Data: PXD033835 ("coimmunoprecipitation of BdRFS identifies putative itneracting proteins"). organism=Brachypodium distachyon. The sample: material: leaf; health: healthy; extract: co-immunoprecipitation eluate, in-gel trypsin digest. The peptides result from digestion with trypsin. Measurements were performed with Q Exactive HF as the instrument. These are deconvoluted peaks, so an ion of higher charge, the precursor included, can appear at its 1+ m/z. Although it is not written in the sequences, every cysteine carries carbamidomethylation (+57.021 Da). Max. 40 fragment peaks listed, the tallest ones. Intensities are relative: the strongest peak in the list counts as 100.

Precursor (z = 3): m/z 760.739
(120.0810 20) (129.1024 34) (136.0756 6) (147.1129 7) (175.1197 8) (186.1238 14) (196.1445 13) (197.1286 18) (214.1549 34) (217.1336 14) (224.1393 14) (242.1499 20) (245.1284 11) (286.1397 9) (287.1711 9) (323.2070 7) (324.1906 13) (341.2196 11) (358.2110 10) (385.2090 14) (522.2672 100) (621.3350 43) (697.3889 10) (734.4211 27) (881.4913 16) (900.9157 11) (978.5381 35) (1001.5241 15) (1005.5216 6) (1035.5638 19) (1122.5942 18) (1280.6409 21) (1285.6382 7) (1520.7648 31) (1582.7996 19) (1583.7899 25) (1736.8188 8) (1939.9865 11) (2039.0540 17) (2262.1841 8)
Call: QLVATGKPESFSGPFLVPSYR
Certainty: 0.99
Formula: C106H162N26O30
Monoisotopic mass: 2279.1950 Da
Bonds covered: 11 of 20
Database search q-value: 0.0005
Species: Brachypodium distachyon
Stretches of unproven order: Q1-L2, A4-K7, P8-F11, P18-Y20
Fragment matches:
(120.0810 20)(imm F) (129.1024 34)(none) (136.0756 6)(imm Y) (147.1129 7)(none) (175.1197 8)(y1) (186.1238 14)(internal GK) (196.1445 13)(none) (197.1286 18)(internal VP) (214.1549 34)(a2) (217.1336 14)(internal PF-CO) (224.1393 14)(b2-H2O) (242.1499 20)(b2) (245.1284 11)(internal PF) (286.1397 9)(none) (287.1711 9)(internal TGK) (323.2070 7)(b3-H2O) (324.1906 13)(b3-NH3) (341.2196 11)(b3) (358.2110 10)(internal PFL) (385.2090 14)(none) (522.2672 100)(y4) (621.3350 43)(y5) (697.3889 10)(none) (734.4211 27)(y6) (881.4913 16)(y7) (900.9157 11)(none) (978.5381 35)(y8) (1001.5241 15)(none) (1005.5216 6)(none) (1035.5638 19)(y9) (1122.5942 18)(y10) (1280.6409 21)(none) (1285.6382 7)(b13-NH3) (1520.7648 31)(none) (1582.7996 19)(y14) (1583.7899 25)(y14 iso1) (1736.8188 8)(none) (1939.9865 11)(y18) (2039.0540 17)(y19) (2262.1841 8)(none)